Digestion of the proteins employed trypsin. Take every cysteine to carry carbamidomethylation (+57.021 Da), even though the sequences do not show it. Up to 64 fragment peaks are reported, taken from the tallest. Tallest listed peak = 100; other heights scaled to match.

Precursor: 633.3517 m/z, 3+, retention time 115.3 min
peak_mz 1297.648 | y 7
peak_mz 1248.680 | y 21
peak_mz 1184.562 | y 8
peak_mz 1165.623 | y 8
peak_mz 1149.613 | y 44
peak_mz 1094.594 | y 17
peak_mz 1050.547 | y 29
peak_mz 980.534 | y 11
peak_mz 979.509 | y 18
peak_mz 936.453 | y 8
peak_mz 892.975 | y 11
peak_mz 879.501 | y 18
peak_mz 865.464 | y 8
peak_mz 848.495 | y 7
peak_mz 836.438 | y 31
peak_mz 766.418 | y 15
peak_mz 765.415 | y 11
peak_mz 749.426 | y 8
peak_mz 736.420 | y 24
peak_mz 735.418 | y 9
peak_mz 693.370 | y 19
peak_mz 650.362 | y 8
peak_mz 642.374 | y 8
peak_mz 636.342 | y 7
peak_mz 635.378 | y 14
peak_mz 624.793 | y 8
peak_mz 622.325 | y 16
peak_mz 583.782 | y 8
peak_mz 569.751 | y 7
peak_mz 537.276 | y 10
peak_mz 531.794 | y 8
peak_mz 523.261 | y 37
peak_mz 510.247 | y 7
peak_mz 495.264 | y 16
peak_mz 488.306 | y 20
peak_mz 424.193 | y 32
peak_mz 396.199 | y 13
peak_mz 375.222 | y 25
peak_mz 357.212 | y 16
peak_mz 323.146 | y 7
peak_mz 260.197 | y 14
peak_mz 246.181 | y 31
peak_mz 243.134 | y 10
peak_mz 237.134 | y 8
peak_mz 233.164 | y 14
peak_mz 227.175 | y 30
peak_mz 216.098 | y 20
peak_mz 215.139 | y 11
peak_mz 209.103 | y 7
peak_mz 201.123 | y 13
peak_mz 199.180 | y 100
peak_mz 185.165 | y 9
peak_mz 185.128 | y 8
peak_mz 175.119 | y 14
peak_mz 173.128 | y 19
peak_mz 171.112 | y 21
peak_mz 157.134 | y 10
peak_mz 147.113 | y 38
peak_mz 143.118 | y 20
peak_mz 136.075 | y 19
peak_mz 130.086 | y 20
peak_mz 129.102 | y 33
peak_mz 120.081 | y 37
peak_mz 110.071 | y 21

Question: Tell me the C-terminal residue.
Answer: Lysine [K].

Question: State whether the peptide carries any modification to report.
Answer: No modifications to list.

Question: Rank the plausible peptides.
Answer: ILTNAHVVANETFIEVK - 99%

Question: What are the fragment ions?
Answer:
110.071 imm H
120.081 imm F
129.102 y1-H2O
130.086 y1-NH3
143.118 internal-VA-CO
147.113 y1
171.112 internal-VA
199.180 a2
209.103 internal-AH
215.139 internal-LT
216.098 internal-TN
227.175 b2
237.134 internal-HV
243.134 internal-IE
246.181 y2
323.146 internal-NAH
357.212 y3-H2O
375.222 y3
424.193 internal-TNAH
488.306 y4
635.378 y5
650.362 b6
693.370 y12²⁺
736.420 y6
749.426 b7
836.438 y15²⁺
848.495 b8
865.464 y7
892.975 y16²⁺
979.509 y8
1050.547 y9
1149.613 y10
1248.680 y11

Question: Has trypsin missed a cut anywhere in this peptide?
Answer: Count: 0.